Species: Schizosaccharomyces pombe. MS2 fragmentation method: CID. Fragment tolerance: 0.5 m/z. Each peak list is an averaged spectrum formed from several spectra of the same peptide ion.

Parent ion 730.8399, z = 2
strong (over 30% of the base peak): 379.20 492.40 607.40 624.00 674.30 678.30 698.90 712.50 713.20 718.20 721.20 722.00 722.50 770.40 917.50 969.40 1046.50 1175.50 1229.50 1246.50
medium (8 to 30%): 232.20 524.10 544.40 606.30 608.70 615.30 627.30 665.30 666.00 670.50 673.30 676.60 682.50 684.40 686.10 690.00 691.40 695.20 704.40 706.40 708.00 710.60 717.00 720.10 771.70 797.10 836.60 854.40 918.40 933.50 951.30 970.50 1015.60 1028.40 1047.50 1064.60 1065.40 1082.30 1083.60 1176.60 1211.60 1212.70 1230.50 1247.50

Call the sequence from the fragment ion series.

The precursor has m/z 730.8399 and charge 2+, which gives a neutral mass of 1459.665 Da.

Stepping through the y ions from the C-terminus, beginning from water plus a proton (19.018):
y2 232.20: +213.18 = possibly G + R, or N + V
y3 379.20: +147.00 = F
y4 492.40: +113.20 = L/I
y5 607.40: +115.00 = D
y6 770.40: +163.00 = Y
y7 917.50: +147.10 = tentatively F, or M(+15.99)
y8 1046.50: +129.00 = E
y9 1175.50: +129.00 = E
y10 1246.50: +71.00 = A
Gap from the last y ion to MH+: 214.17 = possibly D + V, or L/I + T

b series (read from the N-terminus; start 1.007, a proton):
b? 544.40: +543.39 = a gap of unknown composition
b? 691.40: +147.00 = tentatively F, or M(+15.99)
b? 854.40: +163.00 = Y
b? 969.40: +115.00 = D
b? 1229.50: +260.10 = possibly E + M, or F + L/I, or L/I + M(+15.99), or P + Y
Subtracting water and the last b ion from MH+: 213.16 = possibly G + R, or N + V

Result: [214.17 Da]AEE[147.00 Da]YDLF[213.18 Da], incomplete where a mass is shown. Each L may be isoleucine.

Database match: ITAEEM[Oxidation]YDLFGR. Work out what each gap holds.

- IT: calculated 214.132, observed 214.17
- M[Oxidation]: calculated 147.035, observed 147.00
- GR: calculated 213.123, observed 213.18
Peptide mass: 1459.665 Da (calculated).

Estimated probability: 99%
Assignments:
y2: 232.20
y3: 379.20
y4: 492.40
y5: 607.40
y6: 770.40
y7: 917.50
y8: 1046.50
y9: 1175.50
y10: 1246.50
y10 2+: 624.00
y11 2+: 674.30
b5: 544.40
b6: 691.40
b7: 854.40
b8: 969.40
b10: 1229.50
b6-H2O: 673.30
b8-H2O: 951.30
b10-H2O: 1211.60
y7 iso1: 918.40
b8 iso1: 970.50
y8 iso1: 1047.50
y9 iso1: 1176.60
b10-H2O iso1: 1212.70
b10 iso1: 1230.50
y10 iso1: 1247.50